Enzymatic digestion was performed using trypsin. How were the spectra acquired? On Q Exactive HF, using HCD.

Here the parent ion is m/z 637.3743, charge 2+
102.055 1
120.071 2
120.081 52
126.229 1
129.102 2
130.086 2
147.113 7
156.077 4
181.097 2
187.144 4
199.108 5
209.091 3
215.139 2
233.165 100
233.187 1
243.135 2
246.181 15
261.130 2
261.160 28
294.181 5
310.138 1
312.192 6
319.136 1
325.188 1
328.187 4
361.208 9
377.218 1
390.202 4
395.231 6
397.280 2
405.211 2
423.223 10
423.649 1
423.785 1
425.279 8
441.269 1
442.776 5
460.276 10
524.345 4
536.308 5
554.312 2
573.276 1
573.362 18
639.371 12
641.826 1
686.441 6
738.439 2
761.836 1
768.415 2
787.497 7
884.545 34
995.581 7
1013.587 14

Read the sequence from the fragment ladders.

Precursor (2+) at m/z 637.3743: neutral mass 1272.734 Da.

y series, read from the C-terminus, starting from water plus a proton (19.018):
y1 147.113: +128.095 = K
y2 246.181: +99.068 = V
y3 361.208: +115.027 = D
y4 460.276: +99.068 = V
y5 573.362: +113.086 = L/I
y6 686.441: +113.079 = L/I
y7 787.497: +101.056 = T
y8 884.545: +97.048 = P
y9 1013.587: +129.042 = E
Beyond the last y ion, up to the whole peptide (MH+): 260.15 = a gap that may be F + L/I (this step gives no order)

b series, N-terminal end first, starting from the mass of a proton (1.007):
b2 261.160: +260.153 = a gap that may be F + L/I (this step gives no order)
b3 390.202: +129.042 = E

That gives [gap 260.153]EPTLLVDVK; these steps do not settle the rest. I and L are not distinguished.

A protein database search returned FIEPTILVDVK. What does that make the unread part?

FI weighs 260.152, for the gap of 260.153.
The whole peptide comes to 1272.733 Da, against 1272.734 measured.

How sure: 99%
Explained peaks:
y1 147.113
y2 246.181
y3 361.208
y4 460.276
y5 573.362
y6 686.441
y7 787.497
y8 884.545
y8(2+) 442.776
y9 1013.587
b2 261.160
b3 390.202
y1-H2O 129.102
y1-NH3 130.086
y9-H2O 995.581
a2 233.165
internal PT-H2O 181.097
internal TI-CO 187.144
internal PT 199.108
internal TI 215.139
internal IE 243.135
internal PTI-H2O 294.181
internal PTI 312.192
internal LVD 328.187
internal PTIL 425.279
internal ILVD 441.269
internal PTILV 524.345
internal PTILVD 639.371
immonium E 102.055
immonium F 120.081